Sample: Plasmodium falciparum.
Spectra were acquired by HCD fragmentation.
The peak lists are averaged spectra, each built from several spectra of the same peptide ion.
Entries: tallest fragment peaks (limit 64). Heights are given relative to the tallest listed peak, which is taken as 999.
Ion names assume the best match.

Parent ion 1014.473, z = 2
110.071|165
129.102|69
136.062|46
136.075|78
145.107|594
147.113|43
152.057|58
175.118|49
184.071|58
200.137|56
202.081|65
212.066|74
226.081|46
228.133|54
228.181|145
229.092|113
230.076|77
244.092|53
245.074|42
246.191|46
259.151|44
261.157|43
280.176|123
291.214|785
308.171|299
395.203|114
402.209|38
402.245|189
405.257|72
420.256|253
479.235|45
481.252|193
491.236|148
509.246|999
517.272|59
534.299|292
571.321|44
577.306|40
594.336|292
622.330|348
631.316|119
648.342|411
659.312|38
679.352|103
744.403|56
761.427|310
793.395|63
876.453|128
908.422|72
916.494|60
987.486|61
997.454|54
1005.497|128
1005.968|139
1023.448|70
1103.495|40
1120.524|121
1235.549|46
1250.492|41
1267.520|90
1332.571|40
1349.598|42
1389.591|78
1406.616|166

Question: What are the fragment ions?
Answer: 291.214 [y1]; 420.256 [y2]; 534.299 [y3]; 648.342 [y4]; 761.427 [y5]; 876.453 [y6]; 1005.497 [y7]; 1120.524 [y8]; 1235.549 [y9]; 1349.598 [y10]; 1406.616 [y11]; 308.171 [b1]; 395.203 [b2]; 509.246 [b3]; 622.330 [b4]; 679.352 [b5]; 793.395 [b6]; 908.422 [b7]; 1023.448 [b8]; 1267.520 [b10]; 402.245 [y2-18]; 517.272 [y3-17]; 631.316 [y4-17]; 744.403 [y5-17]; 987.486 [y7-18]; 1103.495 [y8-17]; 1332.571 [y10-17]; 1389.591 [y11-17]; 491.236 [b3-18]; 1250.492 [b10-17]; 280.176 [a1]; 481.252 [a3]; 594.336 [a4]; 1005.968 [p-17(2+)]; 184.071 [internal SN-18]; 200.137 [internal NI-28]; 202.081 [internal SN]; 226.081 [internal NE-18]; 228.133 [internal NI]; 229.092 [internal NN]; 230.076 [internal ND]; 244.092 [internal NE]; 245.074 [internal DE]; 136.075 [immonium Y]; 145.107 [intact tag]

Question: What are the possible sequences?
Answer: [+144.1021]-YSNIGNDDEDINNEK[+144.1021] 0.99